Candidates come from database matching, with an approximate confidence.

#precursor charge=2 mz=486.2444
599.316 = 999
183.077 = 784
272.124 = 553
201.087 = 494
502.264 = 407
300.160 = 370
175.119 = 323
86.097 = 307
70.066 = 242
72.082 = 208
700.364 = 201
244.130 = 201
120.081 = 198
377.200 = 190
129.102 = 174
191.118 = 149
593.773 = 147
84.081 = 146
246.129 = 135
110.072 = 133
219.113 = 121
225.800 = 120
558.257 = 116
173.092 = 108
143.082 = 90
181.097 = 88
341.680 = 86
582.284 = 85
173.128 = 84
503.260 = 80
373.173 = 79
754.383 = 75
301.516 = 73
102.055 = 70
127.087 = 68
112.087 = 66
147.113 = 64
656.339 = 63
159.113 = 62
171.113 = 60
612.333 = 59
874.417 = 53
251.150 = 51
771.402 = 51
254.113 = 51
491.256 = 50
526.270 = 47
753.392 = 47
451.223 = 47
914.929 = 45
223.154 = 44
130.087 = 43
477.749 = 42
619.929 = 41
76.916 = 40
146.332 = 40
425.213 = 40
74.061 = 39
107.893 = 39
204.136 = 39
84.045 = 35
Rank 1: [+42.0106]-SAATPPTER (prob. 0.99)
Modified residues: acetylation on the N-terminus | Calculated mass: 970.4720 Da | Precursor mass error: +2.3 ppm | Share of listed intensity explained: 62% | Cleavages seen: 5 of 8 | Stretches of unproven order: S1-A2, P6-E8
Fragment assignments: [(599.32, "y5"), (183.08, "b2-H2O"), (272.12, "b3"), (201.09, "b2"), (502.26, "y4"), (300.16, "y5 2+"), (175.12, "y1"), (70.07, "imm(P)"), (700.36, "y6"), (244.13, "a3"), (377.20, "y7-H2O 2+"), (173.09, "a2"), (143.08, "internal AA"), (341.68, "y6-H2O 2+"), (582.28, "y5-NH3"), (373.17, "b4"), (102.06, "a1"), (112.09, "imm(R-NH3)"), (771.40, "y7"), (254.11, "b3-H2O"), (753.39, "y7-H2O"), (74.06, "imm(T)"), (84.05, "imm(E-H2O)")]

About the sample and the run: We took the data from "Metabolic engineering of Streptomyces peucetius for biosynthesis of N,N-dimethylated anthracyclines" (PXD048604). Sample origin: Streptomyces peucetius subsp. caesius. Enzymatic digestion was performed using trypsin. Spectra from Q Exactive HF, fragmentation method HCD.